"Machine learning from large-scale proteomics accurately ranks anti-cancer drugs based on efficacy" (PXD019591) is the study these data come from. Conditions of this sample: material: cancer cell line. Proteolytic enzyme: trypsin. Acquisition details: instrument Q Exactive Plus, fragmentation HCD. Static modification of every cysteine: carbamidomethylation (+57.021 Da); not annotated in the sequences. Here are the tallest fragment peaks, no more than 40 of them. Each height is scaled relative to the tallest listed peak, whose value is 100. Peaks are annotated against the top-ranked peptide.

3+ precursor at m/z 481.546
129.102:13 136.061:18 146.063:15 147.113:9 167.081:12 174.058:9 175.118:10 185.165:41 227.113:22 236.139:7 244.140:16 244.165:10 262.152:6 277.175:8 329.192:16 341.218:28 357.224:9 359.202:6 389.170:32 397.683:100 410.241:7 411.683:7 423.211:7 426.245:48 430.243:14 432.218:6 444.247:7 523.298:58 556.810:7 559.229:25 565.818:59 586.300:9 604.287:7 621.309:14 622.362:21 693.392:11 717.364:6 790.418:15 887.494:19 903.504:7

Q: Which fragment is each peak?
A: 175.118 y1 +R, 329.192 y3 +PG, 426.245 y4 +P, 523.298 y5 +P, 262.152 y5++, 174.058 b1 +(ac)-M, 559.229 b4 +DRN, 586.300 y11-H3PO4++, 411.683 b7-H3PO4++, 146.063 a1

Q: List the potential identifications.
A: (ac)-MDRNPS(ph)PPPPGR
ID confidence: very strong
Also possible: none

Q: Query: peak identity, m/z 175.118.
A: m/z 175.118 is due to y1, that is, the last residue (R), charge 1+.

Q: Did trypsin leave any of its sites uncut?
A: It contains 1, located after R3.

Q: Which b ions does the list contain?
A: b1 and b4.

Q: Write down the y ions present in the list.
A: y1, y3, y4 and y5.